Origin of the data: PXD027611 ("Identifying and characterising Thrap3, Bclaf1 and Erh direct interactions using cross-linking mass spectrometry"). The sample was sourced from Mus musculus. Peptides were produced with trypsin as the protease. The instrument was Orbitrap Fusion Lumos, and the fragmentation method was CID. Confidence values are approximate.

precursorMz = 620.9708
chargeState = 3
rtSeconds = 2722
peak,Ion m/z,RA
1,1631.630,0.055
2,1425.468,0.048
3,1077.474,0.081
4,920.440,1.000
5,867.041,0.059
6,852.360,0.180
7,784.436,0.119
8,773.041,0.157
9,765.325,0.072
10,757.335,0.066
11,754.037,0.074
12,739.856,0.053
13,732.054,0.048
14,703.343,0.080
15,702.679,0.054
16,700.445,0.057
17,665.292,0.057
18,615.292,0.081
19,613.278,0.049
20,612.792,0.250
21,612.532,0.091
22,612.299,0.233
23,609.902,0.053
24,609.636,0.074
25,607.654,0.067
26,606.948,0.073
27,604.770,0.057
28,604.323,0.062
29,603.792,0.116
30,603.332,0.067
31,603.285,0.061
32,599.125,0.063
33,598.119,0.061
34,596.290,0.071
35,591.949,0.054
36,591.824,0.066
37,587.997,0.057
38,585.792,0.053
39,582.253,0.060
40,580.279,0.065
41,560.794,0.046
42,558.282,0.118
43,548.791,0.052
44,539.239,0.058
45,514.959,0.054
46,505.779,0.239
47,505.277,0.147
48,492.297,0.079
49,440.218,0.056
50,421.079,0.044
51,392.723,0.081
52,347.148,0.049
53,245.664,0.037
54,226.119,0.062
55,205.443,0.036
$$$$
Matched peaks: 392.723 is y8++, 505.277 is y10++, 548.791 is y11++, 615.292 is precursor-NH3+++, 765.325 is b6, 784.436 is y8, 852.360 is b7, 1077.474 is b9
Interpretation: QM[Oxidation]PQYTSPQPGSALSPR
ID confidence: weak
Other contenders: -